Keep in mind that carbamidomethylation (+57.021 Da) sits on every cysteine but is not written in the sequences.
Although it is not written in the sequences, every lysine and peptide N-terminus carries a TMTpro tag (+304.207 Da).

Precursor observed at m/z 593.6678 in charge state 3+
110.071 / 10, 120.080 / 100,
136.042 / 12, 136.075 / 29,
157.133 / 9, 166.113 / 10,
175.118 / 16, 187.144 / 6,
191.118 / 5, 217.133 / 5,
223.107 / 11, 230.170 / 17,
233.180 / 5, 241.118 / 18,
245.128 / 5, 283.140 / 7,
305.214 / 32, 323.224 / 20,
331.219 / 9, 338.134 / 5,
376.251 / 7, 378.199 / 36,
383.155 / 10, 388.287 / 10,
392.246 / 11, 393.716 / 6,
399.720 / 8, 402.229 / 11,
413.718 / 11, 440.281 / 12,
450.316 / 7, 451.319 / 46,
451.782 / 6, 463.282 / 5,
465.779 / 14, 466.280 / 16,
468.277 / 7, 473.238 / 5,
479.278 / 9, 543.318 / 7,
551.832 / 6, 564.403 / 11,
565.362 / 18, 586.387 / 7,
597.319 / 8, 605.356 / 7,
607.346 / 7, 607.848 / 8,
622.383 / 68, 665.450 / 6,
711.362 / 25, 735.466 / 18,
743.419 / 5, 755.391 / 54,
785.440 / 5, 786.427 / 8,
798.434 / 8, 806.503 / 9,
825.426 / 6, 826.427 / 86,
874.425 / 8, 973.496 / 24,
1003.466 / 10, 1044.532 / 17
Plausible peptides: {"SSIM[Dioxidation]AFAIGNK": "90%"}
Cleavages seen: 9 of 10 | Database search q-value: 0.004 | Order not fixed by the main ion series: I3-M4
Fragment annotation:
110.071 / 10 = ?, 120.080 / 100 = imm. F,
136.042 / 12 = ?, 136.075 / 29 = ?,
157.133 / 9 = ?, 166.113 / 10 = ?,
175.118 / 16 = ?, 187.144 / 6 = ?,
191.118 / 5 = ?, 217.133 / 5 = ?,
223.107 / 11 = ?, 230.170 / 17 = ?,
233.180 / 5 = ?, 241.118 / 18 = ?,
245.128 / 5 = ?, 283.140 / 7 = ?,
305.214 / 32 = intact tag, 323.224 / 20 = ?,
331.219 / 9 = ?, 338.134 / 5 = ?,
376.251 / 7 = ?, 378.199 / 36 = ?,
383.155 / 10 = ?, 388.287 / 10 = ?,
392.246 / 11 = b1, 393.716 / 6 = ?,
399.720 / 8 = ?, 402.229 / 11 = ?,
413.718 / 11 = ?, 440.281 / 12 = ?,
450.316 / 7 = ?, 451.319 / 46 = y1,
451.782 / 6 = ?, 463.282 / 5 = ?,
465.779 / 14 = ?, 466.280 / 16 = ?,
468.277 / 7 = ?, 473.238 / 5 = ?,
479.278 / 9 = b2, 543.318 / 7 = ?,
551.832 / 6 = ?, 564.403 / 11 = ?,
565.362 / 18 = y2, 586.387 / 7 = ?,
597.319 / 8 = ?, 605.356 / 7 = y3-17,
607.346 / 7 = ?, 607.848 / 8 = ?,
622.383 / 68 = y3, 665.450 / 6 = ?,
711.362 / 25 = ?, 735.466 / 18 = y4,
743.419 / 5 = ?, 755.391 / 54 = b4,
785.440 / 5 = ?, 786.427 / 8 = ?,
798.434 / 8 = a5, 806.503 / 9 = y5,
825.426 / 6 = ?, 826.427 / 86 = b5,
874.425 / 8 = ?, 973.496 / 24 = b6,
1003.466 / 10 = ?, 1044.532 / 17 = b7

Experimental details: Source organism: Homo sapiens. Cleaved with trypsin. For these measurements the instrument was Orbitrap Exploris 480 and fragmentation was done by HCD.